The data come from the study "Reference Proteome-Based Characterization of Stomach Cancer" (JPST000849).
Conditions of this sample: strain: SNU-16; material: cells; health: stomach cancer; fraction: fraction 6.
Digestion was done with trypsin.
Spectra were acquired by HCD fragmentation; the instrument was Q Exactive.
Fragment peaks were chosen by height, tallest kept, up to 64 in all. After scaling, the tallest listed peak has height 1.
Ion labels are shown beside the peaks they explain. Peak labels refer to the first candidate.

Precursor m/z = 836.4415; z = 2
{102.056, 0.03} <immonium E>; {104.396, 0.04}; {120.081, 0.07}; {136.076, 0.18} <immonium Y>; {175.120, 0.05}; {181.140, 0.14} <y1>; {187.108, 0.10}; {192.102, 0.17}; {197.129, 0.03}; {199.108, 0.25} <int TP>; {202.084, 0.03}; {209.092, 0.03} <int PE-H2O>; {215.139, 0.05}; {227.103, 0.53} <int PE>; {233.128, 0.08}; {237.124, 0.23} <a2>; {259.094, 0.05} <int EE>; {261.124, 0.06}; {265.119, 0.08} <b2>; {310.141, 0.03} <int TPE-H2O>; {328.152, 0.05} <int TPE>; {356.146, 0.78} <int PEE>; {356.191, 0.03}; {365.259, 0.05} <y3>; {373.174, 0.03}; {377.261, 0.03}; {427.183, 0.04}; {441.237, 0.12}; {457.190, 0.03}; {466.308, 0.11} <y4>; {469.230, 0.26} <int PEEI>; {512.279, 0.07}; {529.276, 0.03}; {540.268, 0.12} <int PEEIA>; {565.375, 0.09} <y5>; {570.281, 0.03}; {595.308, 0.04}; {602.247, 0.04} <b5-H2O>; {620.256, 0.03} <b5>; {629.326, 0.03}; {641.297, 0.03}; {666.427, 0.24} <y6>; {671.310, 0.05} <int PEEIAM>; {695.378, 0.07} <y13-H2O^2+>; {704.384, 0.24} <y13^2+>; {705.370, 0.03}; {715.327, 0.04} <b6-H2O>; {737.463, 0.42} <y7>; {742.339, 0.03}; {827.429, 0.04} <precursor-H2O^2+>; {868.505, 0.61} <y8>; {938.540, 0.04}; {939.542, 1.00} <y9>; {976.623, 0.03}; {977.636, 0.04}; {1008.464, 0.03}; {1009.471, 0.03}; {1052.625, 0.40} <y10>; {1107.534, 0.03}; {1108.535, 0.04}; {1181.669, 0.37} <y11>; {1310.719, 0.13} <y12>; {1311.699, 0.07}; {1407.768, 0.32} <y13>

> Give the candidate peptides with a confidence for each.
1. YTPEEIAMATVTALR[Label:13C(6)] | 99%

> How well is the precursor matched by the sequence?
From the calculated m/z, 836.4395, an error of +2.4 ppm follows.

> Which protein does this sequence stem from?
Fructose-bisphosphate aldolase C (ALDOC, P09972), residues 244 to 258.

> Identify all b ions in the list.
b2 and b5.